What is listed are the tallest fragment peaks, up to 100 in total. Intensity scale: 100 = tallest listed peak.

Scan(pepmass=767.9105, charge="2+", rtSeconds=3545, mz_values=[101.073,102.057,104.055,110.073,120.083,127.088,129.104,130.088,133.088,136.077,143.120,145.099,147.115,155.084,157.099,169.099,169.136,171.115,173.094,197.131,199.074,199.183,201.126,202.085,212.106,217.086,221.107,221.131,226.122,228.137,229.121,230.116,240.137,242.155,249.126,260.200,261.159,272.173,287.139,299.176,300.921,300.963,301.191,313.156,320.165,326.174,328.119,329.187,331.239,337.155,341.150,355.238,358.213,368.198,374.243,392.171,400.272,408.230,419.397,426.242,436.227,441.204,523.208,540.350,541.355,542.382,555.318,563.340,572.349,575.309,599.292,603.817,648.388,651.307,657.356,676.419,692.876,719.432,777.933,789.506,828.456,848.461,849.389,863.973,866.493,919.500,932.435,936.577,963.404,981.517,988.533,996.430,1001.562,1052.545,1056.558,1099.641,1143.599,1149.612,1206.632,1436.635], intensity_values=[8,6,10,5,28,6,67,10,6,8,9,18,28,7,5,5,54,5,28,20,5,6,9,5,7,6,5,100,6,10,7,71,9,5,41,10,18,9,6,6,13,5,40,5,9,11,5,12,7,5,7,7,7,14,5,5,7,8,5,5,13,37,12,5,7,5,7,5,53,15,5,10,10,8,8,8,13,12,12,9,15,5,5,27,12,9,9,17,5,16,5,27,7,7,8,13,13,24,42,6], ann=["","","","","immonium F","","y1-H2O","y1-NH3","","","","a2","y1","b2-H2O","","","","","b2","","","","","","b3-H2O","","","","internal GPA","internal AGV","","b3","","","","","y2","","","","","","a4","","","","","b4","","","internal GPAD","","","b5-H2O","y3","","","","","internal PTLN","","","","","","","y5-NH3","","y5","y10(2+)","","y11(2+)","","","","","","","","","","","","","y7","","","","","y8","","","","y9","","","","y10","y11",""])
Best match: TAGVGPADFFPTLNK - very high, 99%
Modifications: none
Calculated monoisotopic mass: 1533.7827 Da
Matched intensity: 41%
Protein: Extracellular electron transfer flavoprotein PplA (pplA, A0AAW9K6Z1)
Protein's organism: Carnobacterium maltaromaticum
Order not fixed by the main ion series: T1-A2, P11-T12

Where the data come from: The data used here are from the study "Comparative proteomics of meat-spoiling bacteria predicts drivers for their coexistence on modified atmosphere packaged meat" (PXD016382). Recorded for this sample: material: bacterial cells; medium: meat simulation medium; time: exponential growth phase. The enzyme used for digestion was trypsin. Tandem mass spectra were obtained on Q Exactive HF-X by means of HCD fragmentation.